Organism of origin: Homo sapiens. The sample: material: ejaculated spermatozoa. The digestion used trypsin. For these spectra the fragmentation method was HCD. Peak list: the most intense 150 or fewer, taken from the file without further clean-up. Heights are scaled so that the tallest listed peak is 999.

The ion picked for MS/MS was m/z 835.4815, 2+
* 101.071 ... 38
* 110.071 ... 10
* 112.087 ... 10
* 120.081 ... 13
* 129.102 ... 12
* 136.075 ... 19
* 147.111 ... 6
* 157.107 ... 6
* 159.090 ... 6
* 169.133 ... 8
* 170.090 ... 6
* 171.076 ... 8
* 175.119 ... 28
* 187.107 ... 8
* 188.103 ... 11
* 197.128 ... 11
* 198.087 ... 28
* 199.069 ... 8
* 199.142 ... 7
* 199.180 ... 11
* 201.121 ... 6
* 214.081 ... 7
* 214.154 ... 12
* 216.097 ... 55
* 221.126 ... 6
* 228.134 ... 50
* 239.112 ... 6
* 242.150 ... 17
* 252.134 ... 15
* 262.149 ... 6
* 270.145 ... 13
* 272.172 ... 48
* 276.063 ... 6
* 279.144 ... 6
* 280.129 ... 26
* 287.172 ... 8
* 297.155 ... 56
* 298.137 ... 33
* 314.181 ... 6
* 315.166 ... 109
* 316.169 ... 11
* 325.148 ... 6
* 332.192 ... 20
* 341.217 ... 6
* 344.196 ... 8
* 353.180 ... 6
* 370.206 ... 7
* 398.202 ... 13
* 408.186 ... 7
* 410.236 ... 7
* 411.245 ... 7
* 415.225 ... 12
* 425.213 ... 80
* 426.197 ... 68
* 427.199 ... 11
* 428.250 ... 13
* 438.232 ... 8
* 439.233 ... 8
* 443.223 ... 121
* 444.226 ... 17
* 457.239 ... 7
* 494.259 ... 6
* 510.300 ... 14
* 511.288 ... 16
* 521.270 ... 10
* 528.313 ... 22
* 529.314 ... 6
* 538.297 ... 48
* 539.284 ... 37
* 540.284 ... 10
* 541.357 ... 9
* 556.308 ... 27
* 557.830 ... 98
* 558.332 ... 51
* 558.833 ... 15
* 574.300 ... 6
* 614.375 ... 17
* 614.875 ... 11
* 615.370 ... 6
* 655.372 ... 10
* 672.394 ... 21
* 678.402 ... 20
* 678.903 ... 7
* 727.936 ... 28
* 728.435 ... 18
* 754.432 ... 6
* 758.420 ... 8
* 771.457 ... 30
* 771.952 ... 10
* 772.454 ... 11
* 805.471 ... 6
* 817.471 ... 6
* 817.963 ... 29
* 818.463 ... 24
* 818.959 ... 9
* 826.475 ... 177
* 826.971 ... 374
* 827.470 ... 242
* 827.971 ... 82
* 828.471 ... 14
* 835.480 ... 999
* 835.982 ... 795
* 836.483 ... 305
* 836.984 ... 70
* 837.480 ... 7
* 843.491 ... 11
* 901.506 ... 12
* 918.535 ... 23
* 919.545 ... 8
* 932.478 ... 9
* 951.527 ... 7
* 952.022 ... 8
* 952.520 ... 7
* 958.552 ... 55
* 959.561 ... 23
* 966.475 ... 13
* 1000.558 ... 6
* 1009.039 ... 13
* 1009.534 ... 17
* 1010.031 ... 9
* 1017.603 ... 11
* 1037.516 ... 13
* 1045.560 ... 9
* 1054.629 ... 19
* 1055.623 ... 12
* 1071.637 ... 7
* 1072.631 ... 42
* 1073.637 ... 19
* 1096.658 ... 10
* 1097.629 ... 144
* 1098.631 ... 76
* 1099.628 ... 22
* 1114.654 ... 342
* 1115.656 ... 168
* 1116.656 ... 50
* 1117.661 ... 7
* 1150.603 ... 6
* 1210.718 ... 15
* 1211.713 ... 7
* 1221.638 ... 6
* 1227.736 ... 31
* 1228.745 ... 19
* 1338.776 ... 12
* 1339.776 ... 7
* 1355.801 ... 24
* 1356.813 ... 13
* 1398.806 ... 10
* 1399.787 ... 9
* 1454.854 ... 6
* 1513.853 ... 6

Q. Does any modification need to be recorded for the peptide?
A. No, none to report.

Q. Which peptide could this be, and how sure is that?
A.
1. QSVQIPVFVMIRPR (0.99)

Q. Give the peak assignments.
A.
y1 175.119
y2 272.172
y4 541.357
y5 672.394
y7 918.535
y8 1017.603
y9 1114.654
y9++ 557.830
y10 1227.736
y10++ 614.375
y11 1355.801
y11++ 678.402
y12 1454.854
y12++ 727.936
b2 216.097
b3 315.166
b4 443.223
b5 556.308
y1-H2O 157.107
y3-NH3 411.245
y5-NH3 655.372
y6-NH3 754.432
y7-NH3 901.506
y9-NH3 1097.629
y10-NH3 1210.718
y11-NH3 1338.776
b2-H2O 198.087
b2-NH3 199.069
b3-H2O 297.155
b3-NH3 298.137
b4-H2O 425.213
b4-NH3 426.197
b5-H2O 538.297
b5-NH3 539.284
a1 101.071
a2 188.103
a3 287.172
a5 528.313
p-H2O++ 826.475
p-NH3++ 826.971
p++ 835.480
internal-PV-CO 169.133
internal-SV 187.107
internal-PV 197.128
internal-QI-CO 214.154
internal-VQ 228.134
internal-QI 242.150
internal-VQI 341.217
internal-PVF 344.196
internal-SVQI 428.250
immonium R-NH3 112.087
immonium F 120.081
b3 M+1 316.169
b4-NH3 M+1 427.199
b4 M+1 444.226
a5 M+1 529.314
b5-NH3 M+1 540.284
y9++ M+1 558.332
y9++ M+2 558.833
y10++ M+1 614.875
y11++ M+1 678.903
y12++ M+1 728.435
p-NH3++ M+1 827.470
p-NH3++ M+2 827.971
p-NH3++ M+3 828.471
p++ M+1 835.982
p++ M+2 836.483
p++ M+3 836.984
y7 M+1 919.545
y9-NH3 M+1 1098.631
y9-NH3 M+2 1099.628
y9 M+1 1115.656
y9 M+2 1116.656
y9 M+3 1117.661
y10-NH3 M+1 1211.713
y10 M+1 1228.745
y11-NH3 M+1 1339.776
y11 M+1 1356.813

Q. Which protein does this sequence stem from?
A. Copper homeostasis protein cutC homolog (CUTC, Q9NTM9), residues 72 to 85.

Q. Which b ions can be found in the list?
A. b2, b3, b4 and b5.

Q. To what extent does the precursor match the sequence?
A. The calculated m/z comes out at 835.4822, for an error of -0.8 ppm.

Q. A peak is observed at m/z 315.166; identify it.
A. At m/z 315.166: b3, corresponding to the first 3 residues (QSV), charge 1+.